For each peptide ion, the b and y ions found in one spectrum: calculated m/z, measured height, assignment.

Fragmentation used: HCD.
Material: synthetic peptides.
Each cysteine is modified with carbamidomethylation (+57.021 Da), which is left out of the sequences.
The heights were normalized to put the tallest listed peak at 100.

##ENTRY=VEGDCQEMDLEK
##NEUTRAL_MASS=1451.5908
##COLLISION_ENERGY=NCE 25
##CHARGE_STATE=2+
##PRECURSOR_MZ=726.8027
# ProductMz,Abundance,Annotation
147.113,19.0,y1
229.118,43.0,b2
276.155,6.0,y2
286.140,9.0,b3
389.239,10.0,y3
401.167,8.0,b4
504.266,15.0,y4
526.723,13.0,y8(2+)
612.747,12.0,y10(2+)
635.307,13.0,y5
677.268,17.0,y11(2+)
764.349,21.0,y6
818.299,4.0,b7
892.408,13.0,y7
1052.439,17.0,y8
1167.466,10.0,y9
1224.487,100.0,y10
1353.530,13.0,y11

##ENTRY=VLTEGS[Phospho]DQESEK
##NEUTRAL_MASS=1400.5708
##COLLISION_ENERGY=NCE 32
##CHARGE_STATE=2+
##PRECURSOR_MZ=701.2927
# ProductMz,Abundance,Annotation
147.113,25.0,y1
213.160,100.0,b2
363.187,34.0,y3
492.230,15.0,y4
595.216,17.0,y10(2+)
620.289,28.0,y5
735.316,26.0,y6
959.335,26.0,y8
1088.378,14.0,y9
1189.426,53.0,y10

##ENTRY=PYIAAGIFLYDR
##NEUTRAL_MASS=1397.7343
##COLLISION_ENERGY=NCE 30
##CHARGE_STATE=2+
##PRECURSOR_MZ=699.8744
# ProductMz,Abundance,Annotation
261.123,100.0,b2
374.207,32.0,b3
445.245,17.0,b4
516.282,4.0,b5
566.293,9.0,y4
573.303,2.0,b6
713.362,1.0,y5
826.446,13.0,y6
883.467,41.0,y7
954.504,37.0,y8
1025.542,61.0,y9
1138.625,46.0,y10
1301.689,12.0,y11

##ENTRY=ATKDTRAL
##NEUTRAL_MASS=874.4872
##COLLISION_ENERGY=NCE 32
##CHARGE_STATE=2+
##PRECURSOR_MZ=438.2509
# ProductMz,Abundance,Annotation
132.102,2.0,y1
173.092,10.0,b2
337.185,3.0,b6(2+)
352.208,31.0,y6(2+)
359.240,2.0,y3
372.704,2.0,b7(2+)
402.732,24.0,y7(2+)
416.214,3.0,b4
460.288,69.0,y4
575.315,100.0,y5
703.410,44.0,y6
804.457,7.0,y7

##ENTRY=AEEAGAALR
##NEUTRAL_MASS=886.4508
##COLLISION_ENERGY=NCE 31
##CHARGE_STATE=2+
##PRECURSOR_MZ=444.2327
# ProductMz,Abundance,Annotation
175.119,18.0,y1
201.087,67.0,b2
215.642,3.0,y4(2+)
244.153,3.0,y5(2+)
279.672,3.0,y6(2+)
288.203,7.0,y2
330.130,12.0,b3
359.240,26.0,y3
430.277,10.0,y4
487.299,72.0,y5
558.336,72.0,y6
687.378,100.0,y7
816.421,3.0,y8